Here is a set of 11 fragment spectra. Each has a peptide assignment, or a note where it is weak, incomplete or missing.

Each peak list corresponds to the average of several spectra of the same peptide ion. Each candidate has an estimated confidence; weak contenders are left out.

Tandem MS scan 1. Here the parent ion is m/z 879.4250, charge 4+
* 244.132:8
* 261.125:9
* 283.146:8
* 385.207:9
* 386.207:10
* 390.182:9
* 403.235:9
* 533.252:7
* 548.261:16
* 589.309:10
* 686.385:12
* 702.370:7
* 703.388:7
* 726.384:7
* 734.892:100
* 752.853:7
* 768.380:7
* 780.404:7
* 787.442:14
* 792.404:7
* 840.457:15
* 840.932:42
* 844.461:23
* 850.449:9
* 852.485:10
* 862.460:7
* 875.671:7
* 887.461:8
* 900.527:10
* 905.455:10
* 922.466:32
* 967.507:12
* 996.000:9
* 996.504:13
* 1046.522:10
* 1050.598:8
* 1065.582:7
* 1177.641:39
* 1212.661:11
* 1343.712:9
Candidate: NRYPGC(+57.02)LFIAAC(+57.02)TFYPDPGHPIHQLADQQK (prob. 90%)
What each peak is:
  734.892 y13^2+
  840.932 y15^2+
  1177.641 y10
  922.466 y16^2+
  996.504 y17^2+ isotope
  967.507 y8
  386.207 y3-NH3
  1046.522 y18^2+
  403.235 y3
  261.125 int YP
  996.000 y17^2+
  726.384 y13-NH3^2+
  792.404 y14^2+

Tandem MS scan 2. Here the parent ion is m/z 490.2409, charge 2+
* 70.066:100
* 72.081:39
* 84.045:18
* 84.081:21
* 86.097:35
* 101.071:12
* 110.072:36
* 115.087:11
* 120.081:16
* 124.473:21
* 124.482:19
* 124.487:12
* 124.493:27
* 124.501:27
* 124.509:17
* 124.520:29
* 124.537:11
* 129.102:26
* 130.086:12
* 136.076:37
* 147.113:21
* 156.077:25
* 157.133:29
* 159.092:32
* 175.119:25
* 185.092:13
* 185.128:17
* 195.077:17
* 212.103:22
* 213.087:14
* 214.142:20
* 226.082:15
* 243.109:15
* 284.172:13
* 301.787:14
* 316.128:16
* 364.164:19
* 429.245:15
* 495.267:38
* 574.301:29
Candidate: NPSWPNHK (prob. 99%)
What each peak is:
  70.066 imm P
  495.267 y4
  110.072 imm H
  159.092 imm W
  129.102 y1-H2O
  212.103 b2
  84.081 imm K-NH3
  147.113 y1
  195.077 b2-NH3
  284.172 y2
  130.086 y1-NH3

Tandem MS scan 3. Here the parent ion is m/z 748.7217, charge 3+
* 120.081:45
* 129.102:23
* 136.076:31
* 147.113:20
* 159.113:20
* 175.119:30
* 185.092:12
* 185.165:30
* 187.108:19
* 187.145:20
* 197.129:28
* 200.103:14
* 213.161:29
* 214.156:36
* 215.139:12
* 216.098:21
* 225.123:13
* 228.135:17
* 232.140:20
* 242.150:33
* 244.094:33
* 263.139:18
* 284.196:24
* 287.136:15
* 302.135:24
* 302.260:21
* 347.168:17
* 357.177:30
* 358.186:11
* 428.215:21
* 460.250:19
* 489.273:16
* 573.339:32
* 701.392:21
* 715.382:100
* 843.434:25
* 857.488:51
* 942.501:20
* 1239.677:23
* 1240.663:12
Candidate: NELAYITEAPSIVQPENVTR (prob. 90%)
What each peak is:
  715.382 y6
  244.094 b2
  136.076 imm Y
  175.119 y1
  357.177 b3
  843.434 y7
  302.135 int TEA
  1239.677 y11
  428.215 b4
  216.098 a2
  942.501 y8
  489.273 y4
  1240.663 y11 isotope
  358.186 y6^2+

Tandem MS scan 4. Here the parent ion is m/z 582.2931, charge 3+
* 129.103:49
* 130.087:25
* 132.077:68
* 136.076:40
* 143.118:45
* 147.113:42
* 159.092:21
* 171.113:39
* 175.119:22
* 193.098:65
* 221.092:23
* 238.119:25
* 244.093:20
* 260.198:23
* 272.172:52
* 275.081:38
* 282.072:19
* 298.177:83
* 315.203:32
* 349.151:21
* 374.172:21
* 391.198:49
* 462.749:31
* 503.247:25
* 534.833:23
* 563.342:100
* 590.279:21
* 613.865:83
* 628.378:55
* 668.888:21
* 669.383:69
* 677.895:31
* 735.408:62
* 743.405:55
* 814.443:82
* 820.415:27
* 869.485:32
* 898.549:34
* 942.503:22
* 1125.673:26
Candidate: N(+0.98)C(+57.02)DQTGGLSGRPLQLK (prob. 99%)
What each peak is:
  563.342 y11^2+
  613.865 y12^2+
  669.383 y13-NH3^2+
  735.408 y14^2+
  129.103 y1-H2O
  147.113 y1
  898.549 y8
  677.895 y13^2+
  1125.673 y11
  130.087 y1-NH3
  260.198 y2
  534.833 y10^2+
  668.888 y13-H2O^2+

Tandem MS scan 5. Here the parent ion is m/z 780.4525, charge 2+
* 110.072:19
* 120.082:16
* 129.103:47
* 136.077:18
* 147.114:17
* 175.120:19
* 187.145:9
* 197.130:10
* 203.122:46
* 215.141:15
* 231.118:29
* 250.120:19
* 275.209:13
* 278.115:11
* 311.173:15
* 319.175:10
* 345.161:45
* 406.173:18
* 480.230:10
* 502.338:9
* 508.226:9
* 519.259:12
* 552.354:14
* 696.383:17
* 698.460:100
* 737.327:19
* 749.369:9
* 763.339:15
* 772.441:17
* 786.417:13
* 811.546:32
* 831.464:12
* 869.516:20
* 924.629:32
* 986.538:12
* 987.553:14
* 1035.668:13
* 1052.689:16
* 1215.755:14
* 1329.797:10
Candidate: MVNYQLIPVNLKK (prob. 99%)
What each peak is:
  698.460 y6
  129.103 y1-H2O
  203.122 a2
  345.161 b3
  811.546 y7
  924.629 y8
  231.118 b2
  250.120 int NY-CO
  136.077 imm Y
  406.173 int NYQ
  147.114 y1
  1052.689 y9
  311.173 int PVN
  552.354 int PVNLK
  1215.755 y10
  1035.668 y9-NH3
  275.209 y2
  519.259 int NYQL
  278.115 int NY
  1329.797 y11
  480.230 a4
  197.130 int PV
  508.226 b4
  749.369 b6
  502.338 y4

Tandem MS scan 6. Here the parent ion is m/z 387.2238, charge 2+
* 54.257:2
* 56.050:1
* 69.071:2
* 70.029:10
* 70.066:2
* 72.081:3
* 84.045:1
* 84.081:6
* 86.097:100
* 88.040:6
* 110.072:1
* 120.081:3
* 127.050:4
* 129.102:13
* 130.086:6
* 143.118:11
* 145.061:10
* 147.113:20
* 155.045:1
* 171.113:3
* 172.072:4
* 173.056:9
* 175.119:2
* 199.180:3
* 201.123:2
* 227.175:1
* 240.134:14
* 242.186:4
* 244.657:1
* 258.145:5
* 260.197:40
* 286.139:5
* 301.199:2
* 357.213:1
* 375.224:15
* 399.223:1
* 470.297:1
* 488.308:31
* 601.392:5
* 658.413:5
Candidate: N(+0.98)GIIDLK (prob. 99%)
What each peak is:
  86.097 imm L/I
  260.197 y2
  488.308 y4
  147.113 y1
  375.224 y3
  129.102 y1-H2O
  143.118 int GI-CO
  145.061 a2
  173.056 b2
  88.040 a1
  130.086 y1-NH3
  84.081 imm K-NH3
  258.145 a3
  286.139 b3
  601.392 y5
  658.413 y6
  242.186 y2-H2O
  199.180 int II-CO
  171.113 int GI
  301.199 y5^2+
  227.175 int II
  399.223 b4
  470.297 y4-H2O
  244.657 y4^2+
  155.045 b2-H2O
  357.213 y3-H2O

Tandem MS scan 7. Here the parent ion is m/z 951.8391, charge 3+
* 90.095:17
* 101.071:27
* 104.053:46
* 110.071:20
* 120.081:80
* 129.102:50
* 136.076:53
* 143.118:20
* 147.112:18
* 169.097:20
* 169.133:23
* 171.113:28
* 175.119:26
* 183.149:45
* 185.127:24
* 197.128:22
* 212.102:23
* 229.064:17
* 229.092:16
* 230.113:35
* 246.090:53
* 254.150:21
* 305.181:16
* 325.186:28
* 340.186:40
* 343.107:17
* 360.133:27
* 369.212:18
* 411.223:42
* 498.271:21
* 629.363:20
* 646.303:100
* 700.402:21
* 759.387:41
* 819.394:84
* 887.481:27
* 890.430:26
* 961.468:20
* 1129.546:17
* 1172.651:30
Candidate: MNNPLEAVTQAVNSLVTALKLPDESAK (prob. 90%)
What each peak is:
  646.303 y6
  246.090 b2
  129.102 y1-H2O
  104.053 imm M
  411.223 int PLEA
  759.387 y7
  340.186 int PLE
  1172.651 y11
  325.186 int NPL
  101.071 imm Q
  360.133 b3
  887.481 y8
  147.112 y1
  343.107 b3-NH3
  229.064 b2-NH3
  305.181 y3

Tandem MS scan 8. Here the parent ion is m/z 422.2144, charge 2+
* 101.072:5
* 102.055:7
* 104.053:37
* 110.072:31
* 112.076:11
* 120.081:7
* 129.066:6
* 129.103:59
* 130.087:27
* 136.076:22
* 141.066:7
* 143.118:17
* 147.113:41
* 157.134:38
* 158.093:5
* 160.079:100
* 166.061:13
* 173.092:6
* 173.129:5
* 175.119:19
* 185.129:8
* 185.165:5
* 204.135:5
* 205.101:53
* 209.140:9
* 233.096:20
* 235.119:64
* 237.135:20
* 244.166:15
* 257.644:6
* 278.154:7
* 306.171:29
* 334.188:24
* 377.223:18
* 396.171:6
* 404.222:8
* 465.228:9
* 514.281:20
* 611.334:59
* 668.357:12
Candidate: MTPHVMK (prob. 99%)
What each peak is:
  235.119 int PH
  129.103 y1-H2O
  611.334 y5
  205.101 a2
  147.113 y1
  104.053 imm M
  110.072 imm H
  306.171 y5^2+
  130.087 y1-NH3
  334.188 int PHV
  237.135 int HV
  233.096 b2
  514.281 y4
  377.223 y3
  465.228 int PHVM
  209.140 int HV-CO
  278.154 y2
  257.644 y4^2+

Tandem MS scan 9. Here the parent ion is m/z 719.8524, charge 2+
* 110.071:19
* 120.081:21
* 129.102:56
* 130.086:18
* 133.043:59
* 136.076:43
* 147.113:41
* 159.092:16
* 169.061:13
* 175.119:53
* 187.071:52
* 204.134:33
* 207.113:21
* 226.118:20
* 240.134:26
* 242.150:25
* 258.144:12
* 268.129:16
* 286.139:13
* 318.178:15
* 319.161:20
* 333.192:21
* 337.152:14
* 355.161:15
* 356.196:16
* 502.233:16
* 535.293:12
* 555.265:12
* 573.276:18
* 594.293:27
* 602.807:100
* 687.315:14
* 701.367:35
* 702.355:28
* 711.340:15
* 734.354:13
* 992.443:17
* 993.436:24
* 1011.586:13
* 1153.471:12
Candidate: NAGGHANHSLFWK (prob. 60%)
What each peak is:
  129.102 y1-H2O
  147.113 y1
  120.081 imm F
  333.192 y2
  110.071 imm H
  130.086 y1-NH3
  159.092 imm W
  711.340 prec-NH3^2+
  169.061 b2-NH3

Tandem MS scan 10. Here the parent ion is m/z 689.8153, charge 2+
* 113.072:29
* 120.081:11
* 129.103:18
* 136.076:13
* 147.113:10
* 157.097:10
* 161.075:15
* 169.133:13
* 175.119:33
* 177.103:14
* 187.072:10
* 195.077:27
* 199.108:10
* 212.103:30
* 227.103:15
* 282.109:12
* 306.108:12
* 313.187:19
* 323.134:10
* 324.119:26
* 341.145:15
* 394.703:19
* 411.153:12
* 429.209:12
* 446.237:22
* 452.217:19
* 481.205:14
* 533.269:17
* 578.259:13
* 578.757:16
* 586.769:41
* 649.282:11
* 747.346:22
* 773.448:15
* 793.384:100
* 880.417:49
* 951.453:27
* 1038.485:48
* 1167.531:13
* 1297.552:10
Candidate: NPESASPYSPSSR (prob. 99%)
What each peak is:
  793.384 y7
  880.417 y8
  1038.485 y10
  175.119 y1
  212.103 b2
  951.453 y9
  195.077 b2-NH3
  324.119 b3-NH3
  446.237 y4
  533.269 y5
  227.103 int PE
  341.145 b3
  481.205 b5-H2O
  1167.531 y11
  136.076 imm Y
  411.153 b4-NH3
  429.209 y4-NH3
  323.134 b3-H2O
  199.108 int PE-CO

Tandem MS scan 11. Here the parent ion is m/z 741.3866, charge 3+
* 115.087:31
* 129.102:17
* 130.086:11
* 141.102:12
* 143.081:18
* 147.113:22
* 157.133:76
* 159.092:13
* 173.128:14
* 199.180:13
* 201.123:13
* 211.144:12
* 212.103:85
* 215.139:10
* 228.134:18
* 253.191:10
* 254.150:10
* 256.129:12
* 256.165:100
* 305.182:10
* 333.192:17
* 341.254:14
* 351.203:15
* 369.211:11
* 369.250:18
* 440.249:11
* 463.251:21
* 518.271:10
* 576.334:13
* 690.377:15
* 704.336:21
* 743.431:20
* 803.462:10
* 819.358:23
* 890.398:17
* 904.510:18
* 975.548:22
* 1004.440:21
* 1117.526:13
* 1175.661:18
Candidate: PAPEVDKALALLNAN(+0.98)GENAWK (prob. 90%)
What each peak is:
  256.165 int ALA
  819.358 y7
  147.113 y1
  1004.440 y9
  704.336 y6
  369.250 int ALAL
  333.192 y2
  129.102 y1-H2O
  890.398 y8
  1117.526 y10
  159.092 imm W
  141.102 a2
  130.086 y1-NH3
  518.271 y4

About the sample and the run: The sample derives from Escherichia coli. Fragmentation by HCD.